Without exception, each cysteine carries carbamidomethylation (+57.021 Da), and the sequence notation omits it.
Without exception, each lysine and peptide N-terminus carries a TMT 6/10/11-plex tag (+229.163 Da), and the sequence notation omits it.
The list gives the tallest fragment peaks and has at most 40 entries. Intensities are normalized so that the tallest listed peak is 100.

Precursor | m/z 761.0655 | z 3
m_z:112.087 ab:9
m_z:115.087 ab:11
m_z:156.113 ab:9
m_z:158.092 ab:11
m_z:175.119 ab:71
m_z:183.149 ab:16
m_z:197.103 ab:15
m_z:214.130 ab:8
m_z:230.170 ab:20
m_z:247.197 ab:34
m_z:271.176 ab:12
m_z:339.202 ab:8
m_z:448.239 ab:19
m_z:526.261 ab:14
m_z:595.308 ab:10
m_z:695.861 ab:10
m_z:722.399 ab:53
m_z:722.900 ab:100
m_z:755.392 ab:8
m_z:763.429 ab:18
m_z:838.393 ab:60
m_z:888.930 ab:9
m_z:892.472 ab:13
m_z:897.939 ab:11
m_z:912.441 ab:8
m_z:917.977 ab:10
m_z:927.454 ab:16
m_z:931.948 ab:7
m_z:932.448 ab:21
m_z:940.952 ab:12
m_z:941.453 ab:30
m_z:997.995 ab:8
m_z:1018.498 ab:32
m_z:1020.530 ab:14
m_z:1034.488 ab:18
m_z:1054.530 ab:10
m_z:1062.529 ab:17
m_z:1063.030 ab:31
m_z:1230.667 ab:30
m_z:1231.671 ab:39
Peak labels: 175.12 y1, 838.39 b4, 722.40 y13 2+, 1231.67 y11 iso1, 1230.67 y11, 230.17 cleaved tag, 448.24 b1, 1034.49 b6-NH3, 763.43 y7, 526.26 b6 2+, 1020.53 y9, 892.47 y8, 271.18 y2-NH3, 940.95 b14 2+, 158.09 y1-NH3, 595.31 b2, 888.93 b13-NH3 2+, 112.09 imm. R-NH3, 755.39 precursor-NH3 3+, 339.20 internal PLQ, 214.13 internal GR, 931.95 b14-H2O 2+
Match: W(+31.99)FQDGRPLQESTSSILR
Assignment confidence: fairly high
Molecular formula: C97[13C]4H158N27[15N]O32
Calculated monoisotopic mass: 2280.1701 Da
Share of listed intensity explained: 54%
Bonds covered: 9 of 16
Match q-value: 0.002
Species: Rattus norvegicus
Observed mass: 2280.175 Da
Order taken from the database: Q3-D4, G5-R6, P7-L8, S11-S14

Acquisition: Organism of origin: Rattus norvegicus. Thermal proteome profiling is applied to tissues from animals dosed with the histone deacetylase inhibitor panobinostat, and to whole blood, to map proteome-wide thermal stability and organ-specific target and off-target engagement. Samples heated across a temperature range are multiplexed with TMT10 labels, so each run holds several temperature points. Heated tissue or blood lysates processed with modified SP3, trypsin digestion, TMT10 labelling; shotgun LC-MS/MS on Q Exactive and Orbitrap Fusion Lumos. Protease for the digest: trypsin. Fragmentation mode: HCD.